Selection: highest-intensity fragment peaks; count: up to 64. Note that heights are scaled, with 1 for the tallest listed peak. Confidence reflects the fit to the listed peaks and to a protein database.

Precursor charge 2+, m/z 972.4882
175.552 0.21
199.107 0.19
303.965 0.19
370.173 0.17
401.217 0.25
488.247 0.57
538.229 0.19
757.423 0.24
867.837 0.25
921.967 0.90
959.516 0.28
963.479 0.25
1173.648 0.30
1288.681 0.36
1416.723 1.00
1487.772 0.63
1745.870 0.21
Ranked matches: {"TPGNSAGADTLTTGVISPER": 0.99}
Bonds covered: 11 of 19
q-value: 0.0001
From protein: Maternal embryonic leucine zipper kinase (Melk, Q61846)
Residues: 474-493
Taxon: Mus musculus
Observed mass: 1942.962 Da
Residues whose order the peaks leave open: G3-N4, G7-A8, T10-L11, G14-I16, P18-R20
Annotation:
m/z 199.107: b2
m/z 370.173: b4
m/z 401.217: y3
m/z 488.247: y4
m/z 757.423: y7
m/z 921.967: y19 2+
m/z 959.516: y9
m/z 963.479: precursor-H2O 2+
m/z 1173.648: y11
m/z 1288.681: y12
m/z 1416.723: y14
m/z 1487.772: y15
m/z 1745.870: y18

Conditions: The sample was sourced from Mus musculus. Recorded for this sample: strain: mHippoE-2; material: hippocampal cell line lysate; extract: RNA pulldown, streptavidin-agarose, biotin elution. Proteolysis was carried out with trypsin. Which instrument? Q Exactive HF.